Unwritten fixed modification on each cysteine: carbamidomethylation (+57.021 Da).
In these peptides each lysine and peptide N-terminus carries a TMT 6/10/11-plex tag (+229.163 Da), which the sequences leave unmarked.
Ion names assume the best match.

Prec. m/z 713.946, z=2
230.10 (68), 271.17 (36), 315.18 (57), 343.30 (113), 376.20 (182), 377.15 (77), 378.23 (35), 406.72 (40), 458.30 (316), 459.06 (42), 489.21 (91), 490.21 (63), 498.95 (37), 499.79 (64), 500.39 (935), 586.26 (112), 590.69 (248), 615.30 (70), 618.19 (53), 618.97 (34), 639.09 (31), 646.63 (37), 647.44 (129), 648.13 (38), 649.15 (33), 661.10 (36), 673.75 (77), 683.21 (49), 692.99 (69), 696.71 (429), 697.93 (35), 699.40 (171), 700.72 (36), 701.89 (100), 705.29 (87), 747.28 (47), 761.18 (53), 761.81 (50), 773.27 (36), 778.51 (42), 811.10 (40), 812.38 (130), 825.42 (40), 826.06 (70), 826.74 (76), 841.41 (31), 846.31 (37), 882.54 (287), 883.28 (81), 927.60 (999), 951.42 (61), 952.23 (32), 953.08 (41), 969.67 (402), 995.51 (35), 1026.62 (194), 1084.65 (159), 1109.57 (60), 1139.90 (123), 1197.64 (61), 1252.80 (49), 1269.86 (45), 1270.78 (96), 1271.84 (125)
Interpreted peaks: 500.39 y4, 615.30 y5, 969.67 y8, 1084.65 y9, 343.30 b1, 458.30 b2, 586.26 b3, 699.40 b4, 927.60 b6, 1026.62 b7, 1139.90 b8, 1252.80 b9, 271.17 y2-NH3, 705.29 precursor-H2O^2+
Top candidate: IDQLIDVILR 99%
Molecular formula: C62[13C]4H116N15[15N]O18
Calculated monoisotopic mass: 1425.8758 Da
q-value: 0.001
Species: Paratrimastix pyriformis

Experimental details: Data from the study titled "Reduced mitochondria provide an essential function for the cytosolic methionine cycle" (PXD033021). Sample: Paratrimastix pyriformis. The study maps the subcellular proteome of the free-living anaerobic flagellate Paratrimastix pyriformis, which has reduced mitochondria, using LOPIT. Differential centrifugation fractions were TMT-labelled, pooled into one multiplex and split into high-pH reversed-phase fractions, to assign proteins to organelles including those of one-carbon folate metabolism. Conditions of this sample: material: cells; tmt channels: differential centrifugation subcellular fractions (LOPIT). Peptides were generated by digestion with trypsin. Spectra from Orbitrap Fusion, fragmentation method CID. The fragment scans are low resolution (about ±0.5 m/z).